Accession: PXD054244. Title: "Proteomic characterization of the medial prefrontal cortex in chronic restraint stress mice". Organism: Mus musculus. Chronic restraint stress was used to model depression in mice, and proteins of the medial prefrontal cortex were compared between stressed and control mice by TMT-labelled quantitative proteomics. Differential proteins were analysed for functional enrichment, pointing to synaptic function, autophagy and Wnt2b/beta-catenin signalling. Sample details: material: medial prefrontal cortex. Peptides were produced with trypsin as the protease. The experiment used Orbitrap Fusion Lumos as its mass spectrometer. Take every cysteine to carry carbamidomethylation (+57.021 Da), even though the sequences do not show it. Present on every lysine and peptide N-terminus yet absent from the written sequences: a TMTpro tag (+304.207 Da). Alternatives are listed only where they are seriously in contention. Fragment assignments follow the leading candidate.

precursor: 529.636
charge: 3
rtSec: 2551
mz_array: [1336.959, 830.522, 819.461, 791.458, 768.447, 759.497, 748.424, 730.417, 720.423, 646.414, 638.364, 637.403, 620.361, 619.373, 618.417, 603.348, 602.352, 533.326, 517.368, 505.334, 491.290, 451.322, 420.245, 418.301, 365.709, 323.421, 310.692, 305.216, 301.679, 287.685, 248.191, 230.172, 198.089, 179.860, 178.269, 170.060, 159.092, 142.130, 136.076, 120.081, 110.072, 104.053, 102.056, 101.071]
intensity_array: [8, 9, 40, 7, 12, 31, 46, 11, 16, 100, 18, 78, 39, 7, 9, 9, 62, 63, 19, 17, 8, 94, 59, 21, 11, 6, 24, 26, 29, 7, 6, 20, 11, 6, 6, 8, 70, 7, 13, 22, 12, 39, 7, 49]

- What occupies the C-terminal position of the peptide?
  Lysine, symbol K.

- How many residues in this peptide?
  Peptide length = 8 residues.

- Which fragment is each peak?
  451.322 = y(1) +K, 637.403 = y(2) +W, 768.447 = y(3) +M, 420.245 = b(1) +D, 533.326 = b(2) +L, 620.361 = b(3) +S, 748.424 = b(4) +Q, 819.461 = b(5) +A, 310.692 = y(2)-NH3^2, 602.352 = b(3)-H2O, 730.417 = b(4)-H2O, 505.334 = a(2), 720.423 = a(4), 101.071 = imm. Q, 104.053 = imm. M, 159.092 = imm. W, 305.216 = intact tag

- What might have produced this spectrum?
  - DLSQAMWK (confidence 99%)

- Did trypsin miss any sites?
  The peptide contains none.

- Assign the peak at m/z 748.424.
  m/z 748.424 corresponds to b(4), i.e. the first 4 residues (DLSQ), charge 1+.

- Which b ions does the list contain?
  b1, b2, b3, b4 and b5.

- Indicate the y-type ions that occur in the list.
  y1, y2 and y3.